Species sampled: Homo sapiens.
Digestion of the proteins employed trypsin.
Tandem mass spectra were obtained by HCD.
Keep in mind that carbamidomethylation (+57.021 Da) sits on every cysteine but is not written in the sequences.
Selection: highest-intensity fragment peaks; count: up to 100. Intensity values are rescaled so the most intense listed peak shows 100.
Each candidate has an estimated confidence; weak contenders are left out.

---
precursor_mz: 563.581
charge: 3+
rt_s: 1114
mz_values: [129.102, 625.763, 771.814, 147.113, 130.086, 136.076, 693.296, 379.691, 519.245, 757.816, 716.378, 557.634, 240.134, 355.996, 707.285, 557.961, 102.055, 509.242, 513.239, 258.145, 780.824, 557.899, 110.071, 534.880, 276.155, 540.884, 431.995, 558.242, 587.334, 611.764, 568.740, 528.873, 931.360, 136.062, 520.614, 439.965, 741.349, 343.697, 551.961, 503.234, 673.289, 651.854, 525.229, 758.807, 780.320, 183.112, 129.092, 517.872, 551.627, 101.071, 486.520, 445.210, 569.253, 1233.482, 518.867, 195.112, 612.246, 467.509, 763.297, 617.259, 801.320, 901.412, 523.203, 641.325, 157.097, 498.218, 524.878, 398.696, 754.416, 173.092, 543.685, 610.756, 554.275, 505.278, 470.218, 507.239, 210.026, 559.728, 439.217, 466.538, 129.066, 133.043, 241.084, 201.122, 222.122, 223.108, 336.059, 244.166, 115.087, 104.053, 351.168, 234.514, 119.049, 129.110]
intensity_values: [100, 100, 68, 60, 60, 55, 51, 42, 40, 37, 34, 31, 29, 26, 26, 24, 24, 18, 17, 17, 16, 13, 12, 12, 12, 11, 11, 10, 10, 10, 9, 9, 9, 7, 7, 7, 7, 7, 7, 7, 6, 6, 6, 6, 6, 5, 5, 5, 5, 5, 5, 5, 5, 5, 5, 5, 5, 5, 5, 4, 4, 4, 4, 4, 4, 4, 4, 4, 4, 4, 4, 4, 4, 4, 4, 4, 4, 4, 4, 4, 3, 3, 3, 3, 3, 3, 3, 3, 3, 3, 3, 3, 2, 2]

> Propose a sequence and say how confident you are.
- LGRRCDMCSNYEK (0.99)

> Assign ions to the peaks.
y1+	147.113
y2+	276.155
y3+	439.217
y7+	931.360
b6++	379.691
b7++	445.210
b8++	525.229
b9++	568.740
b10++	625.763
b11++	707.285
b12++	771.814
y1-H2O+	129.102
y1-NH3+	130.086
y2-H2O+	258.145
b6-NH3+	741.349
b9-H2O++	559.728
b10-NH3+	1233.482
b12-NH3++	763.297
p-NH3+++	557.899
immonium E	102.055
immonium M	104.053
immonium C(cam)	133.043
immonium Y	136.076